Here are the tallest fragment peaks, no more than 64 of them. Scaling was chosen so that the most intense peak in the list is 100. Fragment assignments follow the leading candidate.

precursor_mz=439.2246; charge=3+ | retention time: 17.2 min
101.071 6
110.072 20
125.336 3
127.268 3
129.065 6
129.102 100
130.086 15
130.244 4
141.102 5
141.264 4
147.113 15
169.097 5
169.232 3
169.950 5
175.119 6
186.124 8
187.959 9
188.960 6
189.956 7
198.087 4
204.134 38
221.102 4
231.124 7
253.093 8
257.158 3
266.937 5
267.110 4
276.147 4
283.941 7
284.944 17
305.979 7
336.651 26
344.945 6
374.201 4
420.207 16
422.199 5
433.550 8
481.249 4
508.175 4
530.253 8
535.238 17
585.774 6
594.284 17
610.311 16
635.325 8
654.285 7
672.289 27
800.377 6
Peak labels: 147.113 = y1; 204.134 = y2; 420.207 = y4; 535.238 = y5; 672.289 = y6; 336.651 = y6^2; 800.377 = y7; 530.253 = y10^2; 594.284 = y12^2; 186.124 = b2; 257.158 = b3; 129.102 = y1-H2O; 130.086 = y1-NH3; 654.285 = y6-H2O; 585.774 = y12-NH3^2; 169.097 = b2-NH3; 433.550 = p-NH3^3; 101.071 = internal-GA-CO; 129.065 = internal-GA; 253.093 = internal-HD; 110.072 = immonium H
Top hit: KGASATKHDSEGK
Confidence: 0.99
Formula: C53H90N18O21
Monoisotopic mass: 1314.6528 Da
Mass error: -0.6 ppm
Explained intensity: 69%
Protein: Ankycorbin (RAI14, Q9P0K7)
Taxon: Homo sapiens
Neutral mass: 1314.652 Da
Order not shown by the fragments: S4-T6, S10-E11

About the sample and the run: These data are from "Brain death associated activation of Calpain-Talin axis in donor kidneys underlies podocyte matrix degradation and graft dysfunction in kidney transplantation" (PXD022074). Biological source: Homo sapiens. Conditions of this sample: run type: fraction series; material: kidney cortex biopsy, pooled; fraction: gel slice 07. The proteins underwent trypsin digestion. Mass spectrometer: Q Exactive HF.